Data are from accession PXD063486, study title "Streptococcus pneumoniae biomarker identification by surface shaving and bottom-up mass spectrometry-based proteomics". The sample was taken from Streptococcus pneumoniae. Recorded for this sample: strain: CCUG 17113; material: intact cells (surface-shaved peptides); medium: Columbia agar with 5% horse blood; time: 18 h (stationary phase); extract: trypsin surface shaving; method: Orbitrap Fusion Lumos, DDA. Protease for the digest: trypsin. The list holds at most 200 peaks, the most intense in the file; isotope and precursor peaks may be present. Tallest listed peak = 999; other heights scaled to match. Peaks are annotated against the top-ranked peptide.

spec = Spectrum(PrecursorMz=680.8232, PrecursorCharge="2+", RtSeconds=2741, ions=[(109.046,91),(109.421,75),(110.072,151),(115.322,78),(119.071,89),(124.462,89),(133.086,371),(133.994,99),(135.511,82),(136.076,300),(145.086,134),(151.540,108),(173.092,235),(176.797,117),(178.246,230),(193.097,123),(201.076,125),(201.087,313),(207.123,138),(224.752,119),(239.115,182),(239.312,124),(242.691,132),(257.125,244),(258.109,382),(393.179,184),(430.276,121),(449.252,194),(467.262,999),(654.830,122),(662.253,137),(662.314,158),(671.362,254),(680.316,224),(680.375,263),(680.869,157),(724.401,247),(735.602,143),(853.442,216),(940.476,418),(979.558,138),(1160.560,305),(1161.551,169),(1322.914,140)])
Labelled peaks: 257.125 is y2 | 467.262 is y4 | 724.401 is y7 | 853.442 is y8 | 940.476 is y9 | 1160.560 is y11 | 201.087 is b2 | 258.109 is b3 | 239.115 is y2-18 | 449.252 is y4-18 | 173.092 is a2 | 110.072 is imm. H | 136.076 is imm. Y
Best hit: AEGYSEGTVPLHT
Confidence: very high
Lower-ranked matches: none
Elemental formula: C59H89N15O22
Cleavages seen: 7 of 12
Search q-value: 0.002
Source protein: Small ribosomal subunit protein uS3 (rpsC, P0A4C3)
Species: Streptococcus pneumoniae
Cleavage: one end was not made by the enzyme
Order taken from the database: A1-E2, G7-V9, P10-L11, H12-T13